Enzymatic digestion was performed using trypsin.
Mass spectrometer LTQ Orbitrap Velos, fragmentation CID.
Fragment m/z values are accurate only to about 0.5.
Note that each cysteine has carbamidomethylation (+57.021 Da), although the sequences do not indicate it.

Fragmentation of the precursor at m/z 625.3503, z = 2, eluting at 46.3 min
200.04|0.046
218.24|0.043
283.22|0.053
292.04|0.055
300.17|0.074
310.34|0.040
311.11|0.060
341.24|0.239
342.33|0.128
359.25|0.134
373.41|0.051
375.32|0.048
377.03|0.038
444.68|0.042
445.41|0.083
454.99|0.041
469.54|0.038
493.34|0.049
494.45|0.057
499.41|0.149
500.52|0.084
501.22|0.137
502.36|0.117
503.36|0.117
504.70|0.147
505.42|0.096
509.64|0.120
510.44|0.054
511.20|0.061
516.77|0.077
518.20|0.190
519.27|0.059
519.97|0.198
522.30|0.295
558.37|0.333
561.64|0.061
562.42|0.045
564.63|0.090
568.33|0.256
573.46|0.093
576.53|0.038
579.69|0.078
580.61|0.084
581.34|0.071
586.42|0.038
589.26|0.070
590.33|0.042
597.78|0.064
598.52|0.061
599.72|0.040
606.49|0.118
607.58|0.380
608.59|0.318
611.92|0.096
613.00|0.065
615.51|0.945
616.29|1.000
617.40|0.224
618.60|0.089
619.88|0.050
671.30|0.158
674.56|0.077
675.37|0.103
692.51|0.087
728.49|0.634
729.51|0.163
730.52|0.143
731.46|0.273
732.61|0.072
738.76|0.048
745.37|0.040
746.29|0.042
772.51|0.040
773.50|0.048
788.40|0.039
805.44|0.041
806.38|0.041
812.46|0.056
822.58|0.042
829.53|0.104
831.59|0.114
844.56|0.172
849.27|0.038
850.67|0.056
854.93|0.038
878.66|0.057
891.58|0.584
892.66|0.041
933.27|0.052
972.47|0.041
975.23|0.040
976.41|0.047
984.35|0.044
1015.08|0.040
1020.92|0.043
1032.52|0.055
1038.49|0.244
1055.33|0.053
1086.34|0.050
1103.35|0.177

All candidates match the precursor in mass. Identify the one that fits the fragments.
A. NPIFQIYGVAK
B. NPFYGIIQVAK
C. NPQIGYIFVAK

Answer B: NPFYGIIQVAK. Match counts for b and y ions: 7 for A, 17 for B and 8 for C.

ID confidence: 99%
Peak assignments: y2 218.24; y4 445.41; y5 558.37; y6 671.30; y7 728.49; y8 891.58; y9 1038.49; y9(2+) 519.97; y10(2+) 568.33; b3 359.25; b4 522.30; b6 692.51; b7 805.44; b9 1032.52; y3-NH3 300.17; b3-H2O 341.24; b6-NH3 675.37; b7-NH3 788.40; prec-H2O(2+) 616.29; y7 13C 729.51; y8 13C 892.66